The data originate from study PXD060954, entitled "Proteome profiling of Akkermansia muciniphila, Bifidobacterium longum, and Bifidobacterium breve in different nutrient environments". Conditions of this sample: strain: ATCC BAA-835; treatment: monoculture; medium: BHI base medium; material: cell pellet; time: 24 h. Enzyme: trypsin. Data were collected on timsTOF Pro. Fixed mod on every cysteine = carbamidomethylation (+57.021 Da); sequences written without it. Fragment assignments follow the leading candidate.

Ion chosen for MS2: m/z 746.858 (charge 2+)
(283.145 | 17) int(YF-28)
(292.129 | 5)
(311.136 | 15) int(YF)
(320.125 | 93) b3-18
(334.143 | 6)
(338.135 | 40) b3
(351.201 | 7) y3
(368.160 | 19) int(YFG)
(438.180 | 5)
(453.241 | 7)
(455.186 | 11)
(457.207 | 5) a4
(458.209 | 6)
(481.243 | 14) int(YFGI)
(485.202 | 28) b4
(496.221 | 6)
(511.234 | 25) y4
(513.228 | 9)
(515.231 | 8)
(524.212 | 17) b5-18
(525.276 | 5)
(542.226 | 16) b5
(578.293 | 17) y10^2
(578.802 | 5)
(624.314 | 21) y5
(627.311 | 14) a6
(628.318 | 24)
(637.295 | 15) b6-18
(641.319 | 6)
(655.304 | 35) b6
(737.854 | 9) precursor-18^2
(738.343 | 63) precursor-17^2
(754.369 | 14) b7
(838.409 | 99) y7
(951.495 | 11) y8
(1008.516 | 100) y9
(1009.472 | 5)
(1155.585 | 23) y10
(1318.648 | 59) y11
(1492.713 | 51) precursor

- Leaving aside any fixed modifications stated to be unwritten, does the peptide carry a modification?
  No, none.

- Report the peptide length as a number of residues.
  Its length is 13 residues.

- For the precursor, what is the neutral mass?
  1491.701 Da, which is the difference m/z − 1.00728 multiplied by 2.

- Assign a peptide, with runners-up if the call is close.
  SSYFGIVDLCGFK 0.99

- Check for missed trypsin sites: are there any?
  No, none.

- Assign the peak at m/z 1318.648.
  Peak at m/z 1318.648, assigned y11: the last 11 residues (YFGIVDLCGFK), charge 1+.

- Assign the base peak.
  The ion at m/z 1008.516 is y9, corresponding to the last 9 residues (GIVDLCGFK), charge 1+.

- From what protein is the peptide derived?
  Glycoside hydrolase family 2 sugar binding (Amuc_0290, B2UMS6), residues 755 to 767.